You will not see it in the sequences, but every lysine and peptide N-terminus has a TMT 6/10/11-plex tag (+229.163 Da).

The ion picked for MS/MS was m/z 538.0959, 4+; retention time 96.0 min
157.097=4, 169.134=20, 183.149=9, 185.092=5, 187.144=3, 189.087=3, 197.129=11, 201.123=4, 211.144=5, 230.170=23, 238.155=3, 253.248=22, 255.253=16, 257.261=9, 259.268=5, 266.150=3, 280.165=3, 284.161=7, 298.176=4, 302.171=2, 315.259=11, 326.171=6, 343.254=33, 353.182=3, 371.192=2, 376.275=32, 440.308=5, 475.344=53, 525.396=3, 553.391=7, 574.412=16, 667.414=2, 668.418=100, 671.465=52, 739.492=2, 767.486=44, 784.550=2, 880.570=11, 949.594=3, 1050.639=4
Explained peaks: 157.097 internal SP-CO | 169.134 internal PV-CO | 183.149 internal PL-CO | 185.092 internal SP | 189.087 internal ST | 197.129 internal PV | 201.123 internal IS | 211.144 internal PL | 230.170 cleaved tag | 280.165 internal LSP-H2O | 284.161 internal IST-H2O | 298.176 internal LSP | 302.171 internal IST | 315.259 a1+ | 326.171 internal PLD | 343.254 b1+ | 376.275 y1+ | 440.308 b2+ | 475.344 y2+ | 525.396 a3+ | 553.391 b3+ | 574.412 y3+ | 668.418 b4+ | 671.465 y4+ | 739.492 a5+ | 767.486 b5+ | 784.550 y5+ | 880.570 b6+ | 949.594 b7-H2O+ | 1050.639 b8-H2O+
Peptide call: LPLDVISTLSPLPVVK [possible]; or LPLDVISTISPLPVVK [possible]
Mass alone cannot separate the I and L versions.

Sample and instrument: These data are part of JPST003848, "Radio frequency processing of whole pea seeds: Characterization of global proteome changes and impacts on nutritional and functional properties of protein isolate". Source species: Lathyrus oleraceus subsp. oleraceus. Sample details: material: seed protein isolate. Digestion: trypsin. The data come from Q Exactive.